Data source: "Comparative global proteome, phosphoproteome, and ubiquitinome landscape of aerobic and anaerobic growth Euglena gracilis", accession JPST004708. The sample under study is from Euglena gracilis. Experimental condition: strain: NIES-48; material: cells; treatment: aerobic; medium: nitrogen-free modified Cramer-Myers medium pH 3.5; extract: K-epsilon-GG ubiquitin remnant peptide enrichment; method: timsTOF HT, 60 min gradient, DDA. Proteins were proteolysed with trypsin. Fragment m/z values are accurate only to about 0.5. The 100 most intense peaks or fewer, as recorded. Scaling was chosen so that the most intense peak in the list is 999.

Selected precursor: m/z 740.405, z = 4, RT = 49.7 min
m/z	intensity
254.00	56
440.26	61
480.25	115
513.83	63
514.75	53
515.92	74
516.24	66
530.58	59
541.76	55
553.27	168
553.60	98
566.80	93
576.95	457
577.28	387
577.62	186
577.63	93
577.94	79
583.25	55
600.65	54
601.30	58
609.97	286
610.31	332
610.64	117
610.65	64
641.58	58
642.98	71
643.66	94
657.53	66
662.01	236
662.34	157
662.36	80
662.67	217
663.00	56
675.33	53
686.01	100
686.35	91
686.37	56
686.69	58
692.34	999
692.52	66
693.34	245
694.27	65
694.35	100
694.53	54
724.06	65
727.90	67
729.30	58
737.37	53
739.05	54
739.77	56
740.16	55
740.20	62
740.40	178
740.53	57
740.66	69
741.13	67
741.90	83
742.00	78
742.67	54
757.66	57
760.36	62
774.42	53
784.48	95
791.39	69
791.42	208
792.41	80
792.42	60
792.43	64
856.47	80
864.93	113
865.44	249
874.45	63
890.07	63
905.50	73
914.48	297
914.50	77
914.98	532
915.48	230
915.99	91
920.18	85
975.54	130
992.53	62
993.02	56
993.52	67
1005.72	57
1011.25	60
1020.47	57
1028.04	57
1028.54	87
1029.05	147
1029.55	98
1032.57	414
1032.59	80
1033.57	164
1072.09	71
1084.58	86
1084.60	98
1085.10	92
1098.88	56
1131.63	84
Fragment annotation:
480.25 y4
692.34 y6 +PD
791.42 y7 +V
975.54 y9 +AL
1032.57 y10 +G
1131.63 y11 +V
601.30 b5
553.60 b14^3
576.95 b15^3 +A
914.98 b16^2 +V
610.31 b16^3
992.53 b18^2 +VG
662.34 b18^3
1028.54 b19^2 +A
686.01 b19^3
1084.60 b20^2 +L
675.33 y6-NH3
774.42 y7-NH3
583.25 b5-H2O
1029.55 a9
792.41 y7 13C
Putative IDs:
* MRIAEVYHGRLAM[Oxidation]LAVVGALVPDYLGK [65%]
* M[Oxidation]RIAEVYHGRLAMLAVVGALVPDYLGK [25%]